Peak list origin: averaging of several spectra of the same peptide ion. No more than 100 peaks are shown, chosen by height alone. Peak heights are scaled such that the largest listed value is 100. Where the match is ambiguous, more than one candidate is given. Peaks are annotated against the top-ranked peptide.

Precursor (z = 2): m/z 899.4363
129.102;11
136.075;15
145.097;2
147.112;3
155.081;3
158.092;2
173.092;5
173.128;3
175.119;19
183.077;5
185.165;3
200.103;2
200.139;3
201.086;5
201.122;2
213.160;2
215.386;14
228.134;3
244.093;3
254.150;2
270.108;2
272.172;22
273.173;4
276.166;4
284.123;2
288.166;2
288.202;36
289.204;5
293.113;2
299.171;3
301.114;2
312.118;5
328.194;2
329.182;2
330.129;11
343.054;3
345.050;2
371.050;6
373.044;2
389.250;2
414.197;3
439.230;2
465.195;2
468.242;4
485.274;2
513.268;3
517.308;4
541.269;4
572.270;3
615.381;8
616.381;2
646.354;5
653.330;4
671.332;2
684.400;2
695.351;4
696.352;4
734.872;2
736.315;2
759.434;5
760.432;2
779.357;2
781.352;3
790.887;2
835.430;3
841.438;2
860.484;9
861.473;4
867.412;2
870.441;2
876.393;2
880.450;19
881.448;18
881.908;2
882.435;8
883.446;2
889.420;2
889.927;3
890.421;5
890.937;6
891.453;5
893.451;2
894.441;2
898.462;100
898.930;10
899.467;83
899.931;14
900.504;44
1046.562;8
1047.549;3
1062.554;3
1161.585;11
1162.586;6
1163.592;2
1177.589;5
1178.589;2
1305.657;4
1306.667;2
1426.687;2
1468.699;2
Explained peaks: 175.119 [y1], 276.166 [y2], 389.250 [y3], 517.308 [y4], 646.354 [y5], 759.434 [y6], 860.484 [y7], 1046.562 [y8], 1161.585 [y9], 734.872 [y11²⁺], 201.086 [b2], 330.129 [b3], 158.092 [y1-NH3], 790.887 [y12-NH3²⁺], 183.077 [b2-H2O], 312.118 [b3-H2O], 173.092 [a2], 890.421 [precursor-H2O²⁺], 136.075 [imm. Y], 760.432 [y6 13C], 861.473 [y7 13C], 890.937 [precursor-H2O²⁺ 13C], 891.453 [precursor-H2O²⁺ 13C2], 1047.549 [y8 13C], 1162.586 [y9 13C], 1163.592 [y9 13C2]
Peptide candidates:
1. EAEYK(+15.99)DWTIEQITR | secure
Mods: oxidation on K5 | Species: Escherichia coli | Residues the ladder does not order: E1-A2, Y4-K5

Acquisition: Sample source (organism): Escherichia coli. Fragmented by HCD.